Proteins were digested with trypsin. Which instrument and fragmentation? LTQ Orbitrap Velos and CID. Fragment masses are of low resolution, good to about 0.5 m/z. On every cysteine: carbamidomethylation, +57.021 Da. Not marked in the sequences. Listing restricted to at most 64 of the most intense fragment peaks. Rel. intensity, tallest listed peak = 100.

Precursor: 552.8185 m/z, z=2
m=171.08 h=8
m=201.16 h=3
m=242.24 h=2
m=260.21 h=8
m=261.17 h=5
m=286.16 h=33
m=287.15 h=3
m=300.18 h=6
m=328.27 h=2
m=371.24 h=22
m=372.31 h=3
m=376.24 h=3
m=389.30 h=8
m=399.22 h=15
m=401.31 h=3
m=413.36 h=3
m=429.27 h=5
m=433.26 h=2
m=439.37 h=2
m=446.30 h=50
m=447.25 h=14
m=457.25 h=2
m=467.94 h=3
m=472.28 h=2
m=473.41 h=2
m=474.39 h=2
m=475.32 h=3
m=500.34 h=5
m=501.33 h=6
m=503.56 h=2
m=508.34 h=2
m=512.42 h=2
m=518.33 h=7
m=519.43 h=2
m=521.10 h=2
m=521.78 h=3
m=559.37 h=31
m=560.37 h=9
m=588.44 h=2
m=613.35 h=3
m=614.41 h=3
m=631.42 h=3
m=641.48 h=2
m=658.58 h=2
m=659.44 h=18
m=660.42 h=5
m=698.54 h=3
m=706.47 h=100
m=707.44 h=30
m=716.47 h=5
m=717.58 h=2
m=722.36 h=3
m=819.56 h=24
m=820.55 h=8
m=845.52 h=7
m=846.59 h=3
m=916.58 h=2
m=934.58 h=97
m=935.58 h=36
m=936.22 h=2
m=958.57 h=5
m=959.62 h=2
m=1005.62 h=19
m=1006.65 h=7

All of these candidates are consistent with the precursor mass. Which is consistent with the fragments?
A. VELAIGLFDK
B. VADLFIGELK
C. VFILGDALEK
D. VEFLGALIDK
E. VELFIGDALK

Best fit: B
In terms of matched b and y ions, the counts are 4 for A, 17 for B, 7 for C, 5 for D and 7 for E.

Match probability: 99%
Ion assignments: 706.47 y6, 934.58 y8, 446.30 y4, 935.58 y8 isotope, 286.16 b3, 559.37 y5, 707.44 y6 isotope, 819.56 y7, 371.24 a4 or y3-H2O, 1005.62 y9, 659.44 b6, 399.22 b4, 447.25 y4 isotope, 560.37 y5 isotope, 260.21 y2, 820.55 y7 isotope, 171.08 b2, 389.30 y3, 845.52 b8, 1006.65 y9 isotope, 518.33 a5, 660.42 b6 isotope, 429.27 y4-NH3, 716.47 b7, 958.57 b9, 846.59 b8 isotope, 631.42 a6, 467.94 y8²⁺, 916.58 y8-H2O, 717.58 b7 isotope, 641.48 b6-H2O, 959.62 b9 isotope, 242.24 y2-H2O